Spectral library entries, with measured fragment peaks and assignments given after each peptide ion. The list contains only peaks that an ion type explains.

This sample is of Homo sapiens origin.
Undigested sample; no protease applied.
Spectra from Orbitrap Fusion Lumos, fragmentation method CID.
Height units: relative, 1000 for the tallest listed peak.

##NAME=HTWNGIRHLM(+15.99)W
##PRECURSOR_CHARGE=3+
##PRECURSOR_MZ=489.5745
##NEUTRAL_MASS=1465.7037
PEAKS
665.329:165 "y(10)(2+)"
631.815:1000 "b(10)(2+)"
622.809:586 "b(10)-H2O(2+)"
615.306:100 "y(9)(2+) iso1"
614.806:92 "y(9)(2+)"
558.297:261 "b(9)(2+)"
549.291:235 "b(9)-H2O(2+)"
501.754:248 "b(8)(2+)"
492.750:127 "b(8)-H2O(2+)"
468.242:669 "prec-CH4SO(3+)"
352.132:177 "y(2)"
205.097:199 "y(1)"
ID confidence: 0.99